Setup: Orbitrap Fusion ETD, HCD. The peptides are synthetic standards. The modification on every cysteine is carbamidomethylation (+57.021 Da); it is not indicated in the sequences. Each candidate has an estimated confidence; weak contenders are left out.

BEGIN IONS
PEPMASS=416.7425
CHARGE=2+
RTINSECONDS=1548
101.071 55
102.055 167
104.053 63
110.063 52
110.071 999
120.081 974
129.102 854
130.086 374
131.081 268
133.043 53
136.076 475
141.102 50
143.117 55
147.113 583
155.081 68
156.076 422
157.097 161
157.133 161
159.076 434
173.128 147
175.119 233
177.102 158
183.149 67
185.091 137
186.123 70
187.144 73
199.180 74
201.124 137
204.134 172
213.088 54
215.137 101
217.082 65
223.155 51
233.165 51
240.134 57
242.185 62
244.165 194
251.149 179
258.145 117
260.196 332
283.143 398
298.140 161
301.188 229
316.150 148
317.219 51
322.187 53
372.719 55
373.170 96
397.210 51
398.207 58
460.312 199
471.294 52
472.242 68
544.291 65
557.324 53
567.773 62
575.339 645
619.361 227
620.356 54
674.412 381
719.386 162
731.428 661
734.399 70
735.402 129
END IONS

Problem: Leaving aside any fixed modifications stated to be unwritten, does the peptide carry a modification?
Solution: No, none.

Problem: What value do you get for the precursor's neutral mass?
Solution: 831.470 Da, which is the difference m/z − 1.00728 multiplied by 2.

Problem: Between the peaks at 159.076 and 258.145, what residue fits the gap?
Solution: Measured gap 99.069 versus residue mass 99.068: a match to valine (V).

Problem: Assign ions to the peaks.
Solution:
147.113,y1
260.196,y2
460.312,y4
575.339,y5
674.412,y6
159.076,b2
258.145,b3
373.170,b4
129.102,y1-18
130.086,y1-17
242.185,y2-18
557.324,y5-18
240.134,b3-18
131.081,a2
298.140,internal TVD-18
316.150,internal TVD

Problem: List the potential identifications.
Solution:
1. GTVDISIK (confidence 90%)

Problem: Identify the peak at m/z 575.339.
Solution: m/z 575.339 is labelled y5, which refers to the last 5 residues (DISIK), charge 1+.

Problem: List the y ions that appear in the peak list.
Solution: y1, y2, y4, y5 and y6.

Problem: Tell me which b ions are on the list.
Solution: b2, b3 and b4.

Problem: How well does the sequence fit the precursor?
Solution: The theoretical value, m/z 416.7424, yields a relative error of +0.3 ppm.